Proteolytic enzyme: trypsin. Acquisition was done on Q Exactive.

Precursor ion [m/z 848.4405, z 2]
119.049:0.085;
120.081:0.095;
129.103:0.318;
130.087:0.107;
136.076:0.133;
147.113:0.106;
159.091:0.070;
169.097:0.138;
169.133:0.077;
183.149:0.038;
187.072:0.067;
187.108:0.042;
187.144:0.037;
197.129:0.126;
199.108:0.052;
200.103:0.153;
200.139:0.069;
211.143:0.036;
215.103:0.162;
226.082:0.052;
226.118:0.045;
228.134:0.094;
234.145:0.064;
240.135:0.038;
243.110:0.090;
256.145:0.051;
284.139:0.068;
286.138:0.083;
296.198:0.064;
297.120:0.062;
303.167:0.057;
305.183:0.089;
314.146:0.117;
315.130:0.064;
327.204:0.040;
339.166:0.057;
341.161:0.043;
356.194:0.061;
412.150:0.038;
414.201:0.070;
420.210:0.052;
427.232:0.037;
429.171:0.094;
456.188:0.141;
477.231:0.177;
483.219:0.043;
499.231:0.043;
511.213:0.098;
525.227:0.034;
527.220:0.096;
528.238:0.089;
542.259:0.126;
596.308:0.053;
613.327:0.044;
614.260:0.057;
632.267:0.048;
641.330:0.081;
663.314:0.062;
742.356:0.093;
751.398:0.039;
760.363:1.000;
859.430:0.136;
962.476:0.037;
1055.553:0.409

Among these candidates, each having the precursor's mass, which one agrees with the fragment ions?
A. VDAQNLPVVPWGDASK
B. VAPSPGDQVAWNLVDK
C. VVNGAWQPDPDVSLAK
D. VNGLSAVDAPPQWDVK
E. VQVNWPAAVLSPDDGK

A, sequence VDAQNLPVVPWGDASK. Match counts for b and y ions: 14 for A, 1 for B, 1 for C, 1 for D and 3 for E.

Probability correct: 99%
Fragment matches: 129.103 y1-H2O | 130.087 y1-NH3 | 147.113 y1 | 159.091 immonium W | 169.133 int(PV-CO) | 183.149 int(LP-CO) | 187.072 int(DA) | 187.108 a2 | 197.129 int(PV) | 200.103 int(AQ) | 200.139 int(NL-CO) | 211.143 int(LP) | 215.103 b2 | 228.134 int(NL) | 234.145 y2 | 243.110 int(QN) | 256.145 int(PW-CO) | 284.139 int(PW) | 286.138 b3 | 296.198 int(PVV) | 305.183 y3 | 314.146 int(AQN) | 315.130 int(DAQ) | 341.161 int(PWG) | 356.194 int(QNL) | 414.201 b4 | 420.210 y4 | 427.232 int(AQNL) | 429.171 int(DAQN) | 456.188 int(PWGD) | 477.231 y5 | 511.213 b5-NH3 | 528.238 b5 | 613.327 a6 | 614.260 int(PWGDAS) | 641.330 b6 | 663.314 y6 | 742.356 y7-H2O | 760.363 y7 | 859.430 y8 | 1055.553 y10